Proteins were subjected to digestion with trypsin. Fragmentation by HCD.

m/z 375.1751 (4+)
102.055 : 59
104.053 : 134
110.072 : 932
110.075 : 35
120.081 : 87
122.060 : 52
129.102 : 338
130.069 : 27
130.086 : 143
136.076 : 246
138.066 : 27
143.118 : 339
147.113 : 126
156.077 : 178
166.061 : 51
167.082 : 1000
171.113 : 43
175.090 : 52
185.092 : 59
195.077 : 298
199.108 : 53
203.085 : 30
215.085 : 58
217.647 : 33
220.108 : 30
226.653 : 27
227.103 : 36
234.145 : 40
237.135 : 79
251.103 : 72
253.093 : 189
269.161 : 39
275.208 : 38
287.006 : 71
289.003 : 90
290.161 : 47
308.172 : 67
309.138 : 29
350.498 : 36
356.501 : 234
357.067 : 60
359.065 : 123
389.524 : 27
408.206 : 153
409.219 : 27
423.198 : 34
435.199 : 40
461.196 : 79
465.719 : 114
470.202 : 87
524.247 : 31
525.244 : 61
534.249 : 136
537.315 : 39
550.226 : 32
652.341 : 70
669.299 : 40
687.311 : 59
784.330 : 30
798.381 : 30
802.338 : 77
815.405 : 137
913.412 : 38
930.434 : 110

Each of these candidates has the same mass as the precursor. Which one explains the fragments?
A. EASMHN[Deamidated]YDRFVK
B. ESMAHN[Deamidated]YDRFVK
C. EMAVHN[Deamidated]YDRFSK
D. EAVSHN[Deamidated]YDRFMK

C: EMAVHN[Deamidated]YDRFSK. b and y ion matches: 1 for A, 1 for B, 12 for C and 3 for D.

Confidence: almost certain
Matched peaks:
110.07 → H immonium
143.12 → internal AV-CO
129.10 → y1-H2O
136.08 → Y immonium
356.50 → y8+++
253.09 → internal HN[Deamidated]
408.21 → y6++
130.09 → y1-NH3
815.41 → y6
534.25 → y8++
104.05 → M immonium
147.11 → y1
465.72 → y7++
930.43 → y7
120.08 → F immonium
237.14 → internal VH
652.34 → y5
308.17 → internal AVH
525.24 → y8-H2O++
102.06 → a1
175.09 → internal MA-CO
171.11 → internal AV
435.20 → internal YDR
234.15 → y2
537.32 → y4
269.16 → y4++
913.41 → y7-NH3
423.20 → internal AVHN[Deamidated]
550.23 → internal N[Deamidated]YDR
203.09 → internal MA
798.38 → y6-NH3
389.52 → y9+++